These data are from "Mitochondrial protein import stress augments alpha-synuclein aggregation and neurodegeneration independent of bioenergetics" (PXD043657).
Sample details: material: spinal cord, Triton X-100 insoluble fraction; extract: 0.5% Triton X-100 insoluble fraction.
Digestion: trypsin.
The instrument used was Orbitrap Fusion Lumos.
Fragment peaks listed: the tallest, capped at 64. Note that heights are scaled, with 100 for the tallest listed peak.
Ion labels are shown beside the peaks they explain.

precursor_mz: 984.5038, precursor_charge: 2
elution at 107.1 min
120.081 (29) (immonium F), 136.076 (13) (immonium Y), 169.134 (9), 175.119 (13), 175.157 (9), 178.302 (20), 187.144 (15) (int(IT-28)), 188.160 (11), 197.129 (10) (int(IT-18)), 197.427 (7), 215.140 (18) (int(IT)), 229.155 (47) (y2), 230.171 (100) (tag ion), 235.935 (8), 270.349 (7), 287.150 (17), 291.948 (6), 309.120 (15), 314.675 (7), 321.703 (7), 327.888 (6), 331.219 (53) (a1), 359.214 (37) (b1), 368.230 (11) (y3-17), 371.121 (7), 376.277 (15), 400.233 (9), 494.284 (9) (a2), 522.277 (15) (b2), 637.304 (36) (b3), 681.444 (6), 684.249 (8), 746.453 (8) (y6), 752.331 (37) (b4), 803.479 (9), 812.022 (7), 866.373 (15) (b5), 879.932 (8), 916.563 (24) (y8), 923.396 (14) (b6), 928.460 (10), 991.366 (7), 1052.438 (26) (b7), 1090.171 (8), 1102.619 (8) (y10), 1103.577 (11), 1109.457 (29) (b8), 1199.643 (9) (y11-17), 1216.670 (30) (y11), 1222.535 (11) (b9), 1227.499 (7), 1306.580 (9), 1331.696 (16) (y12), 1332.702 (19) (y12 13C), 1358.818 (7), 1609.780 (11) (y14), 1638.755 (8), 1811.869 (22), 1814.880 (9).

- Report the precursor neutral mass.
  With 1.00728 as the proton mass, (m/z − 1.00728) × 2 = 1966.993 Da.

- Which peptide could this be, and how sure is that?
  [TMT6plex]-EYDDNGEGITIFRPL, very high, 99%